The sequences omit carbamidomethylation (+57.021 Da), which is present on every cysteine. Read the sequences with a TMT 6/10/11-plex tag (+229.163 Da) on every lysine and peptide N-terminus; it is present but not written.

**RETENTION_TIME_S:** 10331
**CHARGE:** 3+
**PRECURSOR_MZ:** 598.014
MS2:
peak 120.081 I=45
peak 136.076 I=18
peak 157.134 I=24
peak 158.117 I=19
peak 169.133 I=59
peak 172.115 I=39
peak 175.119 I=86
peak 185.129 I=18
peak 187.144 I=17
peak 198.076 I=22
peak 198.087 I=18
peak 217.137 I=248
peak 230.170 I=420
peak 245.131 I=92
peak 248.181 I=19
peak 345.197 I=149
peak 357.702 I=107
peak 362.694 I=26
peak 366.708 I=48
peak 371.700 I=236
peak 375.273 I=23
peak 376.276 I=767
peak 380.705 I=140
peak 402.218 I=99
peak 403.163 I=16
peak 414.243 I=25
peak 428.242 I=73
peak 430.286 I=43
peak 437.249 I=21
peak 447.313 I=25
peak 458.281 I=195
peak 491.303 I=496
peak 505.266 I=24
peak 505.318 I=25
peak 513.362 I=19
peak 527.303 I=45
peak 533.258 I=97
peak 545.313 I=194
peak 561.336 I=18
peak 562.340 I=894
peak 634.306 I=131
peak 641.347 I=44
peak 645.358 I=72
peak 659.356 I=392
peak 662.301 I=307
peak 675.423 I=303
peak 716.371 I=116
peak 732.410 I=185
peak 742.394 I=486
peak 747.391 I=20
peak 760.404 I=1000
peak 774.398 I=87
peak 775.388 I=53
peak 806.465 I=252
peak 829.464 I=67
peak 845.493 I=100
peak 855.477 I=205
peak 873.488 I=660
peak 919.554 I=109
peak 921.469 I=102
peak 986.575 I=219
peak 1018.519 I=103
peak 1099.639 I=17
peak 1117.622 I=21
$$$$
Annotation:
ion	m/z
b5	760.404
y3	562.340
y1	376.276
b6	873.488
y2	491.303
b5-18	742.394
whole tag	230.170
b4	659.356
y4	675.423
y5	806.465
int IM-28	217.137
b7	986.575
b6-18	855.477
b2	458.281
b3	545.313
a5	732.410
b1	345.197
y6	919.554
a6	845.493
int IM	245.131
b3-18	527.303
b4-18	641.347
a2	430.286
int LA-28	157.134
b8	1117.622
int LA	185.129
Proposed peptides:
1. DISNTLIMLADK: 99%
PTMs: only the fixed ones | Calculated mass: 1791.0218 Da | Intensity explained: 76% | Backbone bonds with an ion: 11 of 11 | From protein: Metastasis-associated protein MTA3 (MTA3, Q9BTC8) | Location: 50-61 | Neutral mass: 1791.020 Da

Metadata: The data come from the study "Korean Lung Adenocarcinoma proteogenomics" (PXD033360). The sample derives from Homo sapiens. For digestion, trypsin was used. The spectra come from Q Exactive, and fragmentation was by HCD.